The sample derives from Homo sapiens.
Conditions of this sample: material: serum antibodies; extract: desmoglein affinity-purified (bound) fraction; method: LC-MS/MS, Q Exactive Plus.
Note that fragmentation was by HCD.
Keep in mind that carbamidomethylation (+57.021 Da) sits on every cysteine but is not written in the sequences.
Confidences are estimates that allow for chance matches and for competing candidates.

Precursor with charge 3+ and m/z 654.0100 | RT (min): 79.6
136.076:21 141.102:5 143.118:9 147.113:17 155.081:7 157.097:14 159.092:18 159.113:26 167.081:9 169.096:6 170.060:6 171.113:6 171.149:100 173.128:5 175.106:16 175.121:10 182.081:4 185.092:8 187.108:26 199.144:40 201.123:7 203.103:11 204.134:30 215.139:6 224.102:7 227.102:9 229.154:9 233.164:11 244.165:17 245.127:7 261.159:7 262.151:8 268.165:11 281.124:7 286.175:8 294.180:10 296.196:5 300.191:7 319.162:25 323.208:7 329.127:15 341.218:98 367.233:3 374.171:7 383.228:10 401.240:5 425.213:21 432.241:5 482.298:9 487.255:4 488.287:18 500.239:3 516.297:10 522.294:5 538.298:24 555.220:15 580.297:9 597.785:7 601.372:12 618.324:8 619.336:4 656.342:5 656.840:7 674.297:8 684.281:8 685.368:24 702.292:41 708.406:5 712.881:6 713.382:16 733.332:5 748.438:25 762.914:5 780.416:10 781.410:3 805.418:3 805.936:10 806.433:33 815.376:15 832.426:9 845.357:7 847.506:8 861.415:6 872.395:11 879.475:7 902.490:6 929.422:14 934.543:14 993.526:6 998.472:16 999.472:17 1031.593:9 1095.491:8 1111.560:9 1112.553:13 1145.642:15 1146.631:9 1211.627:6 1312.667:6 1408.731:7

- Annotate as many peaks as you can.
  147.113: y1
244.165: y2
341.218: y3
171.113: y3 2+
488.287: y4
601.372: y5
748.438: y6
847.506: y7
934.543: y8
1031.593: y9
516.297: y9 2+
1145.642: y11
329.127: b3
555.220: b5
702.292: b6
815.376: b7
872.395: b8
929.422: b9
323.208: y3-H2O
684.281: b6-H2O
1095.491: b11-H2O
674.297: a6
374.171: PEF internal
487.255: PEFL internal

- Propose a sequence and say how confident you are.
  CPAPEFLGGPSVFLFPPK
Confidence: 90%

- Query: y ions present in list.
  y1, y2, y3, y4, y5, y6, y7, y8, y9 and y11.

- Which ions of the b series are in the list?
  b3, b5, b6, b7, b8 and b9.